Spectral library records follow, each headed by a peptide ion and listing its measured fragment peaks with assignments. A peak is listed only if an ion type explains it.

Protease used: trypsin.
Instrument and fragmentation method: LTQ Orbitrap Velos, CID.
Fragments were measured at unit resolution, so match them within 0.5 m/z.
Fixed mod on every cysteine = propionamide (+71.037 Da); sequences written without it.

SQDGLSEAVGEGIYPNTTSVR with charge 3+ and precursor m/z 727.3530
387.73 21 y7++
462.24 4 y4
469.33 39 y8++
501.34 8 b5
554.41 9 y10++
563.39 6 y5
565.88 6 b12++
622.46 28 b13++
647.52 30 y12++
677.54 6 y6
697.01 10 y13++
704.06 48 b14++
717.26 7 b7
756.55 7 y7-H2O
774.49 100 y7
775.46 25 y7 13C
840.66 14 y16++
869.52 8 b9-H2O
887.47 28 b9
888.57 7 b9 13C
937.55 67 y8
938.59 15 y8 13C
1003.72 6 b20++
1073.59 9 b11
1107.76 5 y10
1130.52 22 b12
1131.56 10 b12 13C
1243.64 40 b13
1244.65 13 b13 13C
1406.69 14 b14
1407.70 7 b14 13C
Confidence: 99%

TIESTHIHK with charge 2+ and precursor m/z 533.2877
187.13 27 a2
215.09 13 b2
266.15 5 y2-H2O
284.12 6 y2
379.32 2 y3-H2O
397.32 6 y3
417.37 29 y7-H2O++
426.33 31 y7++
514.23 3 b5-H2O
524.39 100 parent-H2O++
635.48 6 y5
636.49 2 y5 13C
669.31 6 b6
704.47 4 y6-H2O
722.46 25 y6
723.47 9 y6 13C
764.41 2 b7-H2O
782.47 14 b7
783.40 5 b7 13C
833.46 16 y7-H2O
851.47 68 y7
852.48 26 y7 13C
919.51 16 b8
920.49 6 b8 13C
Confidence: 99%

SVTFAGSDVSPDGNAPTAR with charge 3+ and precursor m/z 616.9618
440.96 19 y9-H2O++
444.32 35 y4
445.29 5 y4 13C
449.84 100 y9++
493.45 42 y10++
506.26 5 b5
515.33 8 y5
600.48 45 y12++
629.44 3 y6
650.30 11 b7
672.54 23 y14++
686.38 7 y7
694.56 8 b15-H2O++
703.54 32 b15++
708.07 16 y15++
765.45 8 b8
781.74 11 y16++
832.20 30 y17++
846.39 9 b9-H2O
847.54 5 b9-H2O 13C
864.40 14 b9
865.41 5 b9 13C
898.48 11 y9
899.46 6 y9 13C
933.47 13 b10-H2O
934.43 6 b10-H2O 13C
951.42 23 b10
952.53 11 b10 13C
Confidence: 99%

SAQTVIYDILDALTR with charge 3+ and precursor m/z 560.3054
276.14 30 y2
344.83 13 y6++
388.26 5 b4
389.21 33 y3
392.27 4 y7-H2O++
401.30 8 y7++
442.35 6 y4-H2O
460.28 32 y4
487.27 37 b5
496.21 34 b9++
531.47 6 y9-H2O++
540.45 34 y9++
575.31 100 y5
576.28 15 y5 13C
582.38 7 b6-H2O
587.98 7 y10-H2O++
596.93 34 y10++
600.31 37 b6
636.98 12 b12-H2O++
646.07 33 b12++
688.53 70 y6
689.41 8 y6 13C
697.16 8 y12++
702.32 29 b13++
753.08 26 b14++
760.89 10 y13++
763.51 10 b7
801.59 5 y7
878.46 32 b8
879.45 10 b8 13C
991.58 55 b9
992.44 14 b9 13C
Confidence: 99%

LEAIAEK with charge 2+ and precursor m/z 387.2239
215.13 24 a2
243.12 32 b2
314.28 8 b3
347.23 6 y3
378.23 14 parent-H2O++
460.39 11 y4
461.46 1 y4 13C
531.38 100 y5
532.38 10 y5 13C
660.48 13 y6
661.43 2 y6 13C
Confidence: 95%